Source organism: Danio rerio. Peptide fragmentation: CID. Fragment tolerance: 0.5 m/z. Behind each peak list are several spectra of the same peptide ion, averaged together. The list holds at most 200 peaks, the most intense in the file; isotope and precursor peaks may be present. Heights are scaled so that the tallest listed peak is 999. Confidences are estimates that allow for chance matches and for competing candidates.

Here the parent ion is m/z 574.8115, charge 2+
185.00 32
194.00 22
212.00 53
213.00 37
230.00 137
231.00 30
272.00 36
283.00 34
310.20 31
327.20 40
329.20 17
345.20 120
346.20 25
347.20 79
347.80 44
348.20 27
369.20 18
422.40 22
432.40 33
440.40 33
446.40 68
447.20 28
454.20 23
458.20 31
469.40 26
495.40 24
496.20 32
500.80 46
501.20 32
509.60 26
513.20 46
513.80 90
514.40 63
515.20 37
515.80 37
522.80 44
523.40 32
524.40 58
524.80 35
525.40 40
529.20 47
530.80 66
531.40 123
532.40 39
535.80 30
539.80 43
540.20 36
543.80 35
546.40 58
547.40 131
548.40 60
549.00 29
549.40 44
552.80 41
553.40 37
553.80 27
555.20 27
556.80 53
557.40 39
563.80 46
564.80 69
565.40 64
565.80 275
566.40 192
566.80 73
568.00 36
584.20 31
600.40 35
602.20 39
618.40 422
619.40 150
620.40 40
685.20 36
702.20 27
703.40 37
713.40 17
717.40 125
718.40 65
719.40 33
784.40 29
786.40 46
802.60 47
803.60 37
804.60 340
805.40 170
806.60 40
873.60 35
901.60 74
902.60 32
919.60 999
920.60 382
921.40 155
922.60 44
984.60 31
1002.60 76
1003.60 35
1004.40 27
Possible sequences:
* TKDSVATVAEK (confidence 99%)
Mods: none
Calculated mass: 1147.6085 Da
Fragment matches: 347.20 y3 +AEK | 446.40 y4 +V | 547.40 y5 +T | 618.40 y6 +A | 717.40 y7 +V | 804.60 y8 +S | 919.60 y9 +D | 230.00 b2 +TK | 345.20 b3 +D | 432.40 b4 +S | 531.40 b5 +V | 703.40 b7 +AT | 802.60 b8 +V | 873.60 b9 +A | 1002.60 b10 +E | 329.20 y3-H2O | 600.40 y6-H2O | 327.20 b3-H2O | 514.40 b5-NH3 | 984.60 b10-H2O | 565.80 parent-H2O^2 | 447.20 y4 M+1 | 532.40 b5 M+1 | 548.40 y5 M+1 | 619.40 y6 M+1 | 718.40 y7 M+1 | 805.40 y8 M+1 | 920.60 y9 M+1 | 1003.60 b10 M+1